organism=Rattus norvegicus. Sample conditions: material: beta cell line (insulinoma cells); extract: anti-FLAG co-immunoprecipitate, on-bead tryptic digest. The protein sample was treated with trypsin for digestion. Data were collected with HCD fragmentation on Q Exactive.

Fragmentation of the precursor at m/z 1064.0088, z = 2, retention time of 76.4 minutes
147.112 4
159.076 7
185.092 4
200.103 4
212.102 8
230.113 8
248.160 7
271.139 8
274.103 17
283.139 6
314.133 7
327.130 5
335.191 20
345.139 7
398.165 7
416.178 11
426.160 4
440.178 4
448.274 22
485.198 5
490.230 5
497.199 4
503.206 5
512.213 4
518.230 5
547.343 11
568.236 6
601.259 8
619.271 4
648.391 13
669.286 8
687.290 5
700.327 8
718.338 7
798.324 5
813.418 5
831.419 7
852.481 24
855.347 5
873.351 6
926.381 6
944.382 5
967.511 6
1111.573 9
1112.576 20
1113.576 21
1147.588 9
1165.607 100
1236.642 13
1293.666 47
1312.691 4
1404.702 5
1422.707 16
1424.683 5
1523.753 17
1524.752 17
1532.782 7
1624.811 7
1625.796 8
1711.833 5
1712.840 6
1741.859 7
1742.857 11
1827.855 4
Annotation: 1165.607 = y11, 1293.666 = y13, 852.481 = y8, 448.274 = y4, 335.191 = y3, 1524.752 = y15+i, 274.103 = int SAD, 1523.753 = y15, 1422.707 = y14, 1236.642 = y12, 648.391 = y6, 547.343 = y5, 416.178 = b5, 1147.588 = y11-18, 230.113 = b3, 212.102 = b3-18, 398.165 = b5-18, 314.133 = int PTD, 248.160 = y2, 1624.811 = y16, 345.139 = int ASAD, 159.076 = int AS, 967.511 = y9, 283.139 = b4-18, 1712.840 = y17+i, 873.351 = b10-18, 687.290 = b8-18, 1711.833 = y17, 1404.702 = y14-18, 485.198 = b6-18, 503.206 = b6, 619.271 = int PTDGFT, 147.112 = y1
Shortlist:
* AASADSTTEGAPTDGFTVLSTK [0.99]
Mods: none; Elemental formula: C89H143N23O37; Explained intensity: 68%; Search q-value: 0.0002; Species: Rattus norvegicus; Residues whose order the peaks leave open: A1-S3, A4-D5, P12-T13, G15-F16